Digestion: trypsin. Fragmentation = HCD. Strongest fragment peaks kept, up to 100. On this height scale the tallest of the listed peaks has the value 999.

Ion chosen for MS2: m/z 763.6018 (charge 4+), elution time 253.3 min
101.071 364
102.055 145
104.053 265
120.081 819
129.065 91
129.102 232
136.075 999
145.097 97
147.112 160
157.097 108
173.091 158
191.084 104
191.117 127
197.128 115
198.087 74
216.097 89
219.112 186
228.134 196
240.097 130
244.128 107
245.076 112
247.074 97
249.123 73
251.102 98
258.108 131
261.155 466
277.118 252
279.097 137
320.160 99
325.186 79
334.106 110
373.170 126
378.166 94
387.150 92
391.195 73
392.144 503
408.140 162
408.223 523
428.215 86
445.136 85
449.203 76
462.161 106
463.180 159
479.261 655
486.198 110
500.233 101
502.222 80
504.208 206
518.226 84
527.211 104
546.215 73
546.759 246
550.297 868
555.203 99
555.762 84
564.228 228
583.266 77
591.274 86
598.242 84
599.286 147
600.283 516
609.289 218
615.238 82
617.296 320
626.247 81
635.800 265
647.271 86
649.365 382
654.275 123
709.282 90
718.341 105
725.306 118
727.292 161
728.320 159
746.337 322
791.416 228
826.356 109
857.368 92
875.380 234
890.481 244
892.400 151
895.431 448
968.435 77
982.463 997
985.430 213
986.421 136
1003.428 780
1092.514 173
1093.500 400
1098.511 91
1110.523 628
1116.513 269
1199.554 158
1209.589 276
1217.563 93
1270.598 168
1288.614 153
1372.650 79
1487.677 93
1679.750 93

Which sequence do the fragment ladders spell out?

A precursor at m/z 763.6018 with charge 4+ means a neutral mass of 3050.378 Da.

y series from the C-terminal end, starting value H2O + H+ (19.018):
y1 147.112: +128.094 = K
y2 261.155: +114.043 = N
y3 408.223: +147.068 = F
y4 479.261: +71.038 = A
y5 550.297: +71.036 = A
y6 649.365: +99.068 = V
y8 895.431: +246.066 = a gap that could be D + M
y9 982.463: +87.032 = S
y10 1110.523: +128.060 = Q
y11 1209.589: +99.066 = V
y12 1372.650: +163.061 = Y
y13 1487.677: +115.027 = D
From the final y ion to the full peptide (MH+): 1563.71 = a gap, not read here

The b ladder begins at 1.007 (a proton) and is read from the N-terminus:
b(n) 157.097: +156.090 = a gap that could be R, or G + V
b(n) 373.170: +216.073 = a gap that could be D + T, or E + S
b(n) 504.208: +131.038 = M
b(n) 617.296: +113.088 = L/I
b(n) 746.337: +129.041 = E
b(n) 875.380: +129.043 = E
b(n) 1003.428: +128.048 = Q
b(n) 1116.513: +113.085 = L/I
b(n) 1217.563: +101.050 = T
b(n) 1288.614: +71.051 = A
b(n) 1679.750: +391.136 = a gap, not read here

Given the precursor mass, the b ion at 1288.614 and the y ion at 1487.677 break bonds that are 276.10 apart: a gap that could be E + F

These steps get as far as [156.090][216.073]MLEEQLTA[276.10]DYVQS[246.066]VAAFNK, leaving the gaps open. L = Leu or Ile.

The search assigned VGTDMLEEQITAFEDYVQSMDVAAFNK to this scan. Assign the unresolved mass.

VG weighs 156.090, for the gap of 156.090.
TD weighs 216.075, for the gap of 216.073.
FE weighs 276.111, for the gap of 276.10.
MD weighs 246.067, for the gap of 246.066.
Whole peptide: calculated 3050.389 Da, measured 3050.378.

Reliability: near certain
Matched peaks:
Q immonium 101.071
E immonium 102.055
M immonium 104.053
F immonium 120.081
a2 129.102
Y immonium 136.075
internal-TA-CO 145.097
y1 147.112
b2 157.097
internal-TA 173.091
internal-AF-CO 191.117
internal-QS-H2O 198.087
internal-QS 216.097
internal-AF 219.112
internal-VQ 228.134
internal-EQ-H2O 240.097
y2-NH3 244.128
internal-ED 245.076
internal-DM 247.074
internal-FE-CO 249.123
internal-DY-CO 251.102
internal-EQ 258.108
y2 261.155
internal-FE 277.118
internal-DY 279.097
internal-TAF 320.160
y6(2+) 325.186
internal-SMD 334.106
b4 373.170
internal-DYV 378.166
internal-EEQ 387.150
y3-NH3 391.195
internal-FED 392.144
internal-EDY 408.140
y3 408.223
internal-TAFE 449.203
internal-QSMD 462.161
internal-AFED 463.180
y4 479.261
b5-H2O 486.198
internal-LEEQ 500.233
b5 504.208
y10-H2O(2+) 546.759
y5 550.297
internal-FEDY 555.203
y10(2+) 555.762
b6-H2O 599.286
b6 617.296
y6 649.365
a7 718.341
b7-H2O 728.320
b7 746.337
b8-H2O 857.368
b8 875.380
y8 895.431
y17(2+) 968.435
y9 982.463
b9-H2O 985.430
b9 1003.428
y10-H2O 1092.514
y10-NH3 1093.500
b10-H2O 1098.511
y10 1110.523
b10 1116.513
b11-H2O 1199.554
y11 1209.589
b11 1217.563
b12-H2O 1270.598
b12 1288.614
y12 1372.650
y13 1487.677
b15 1679.750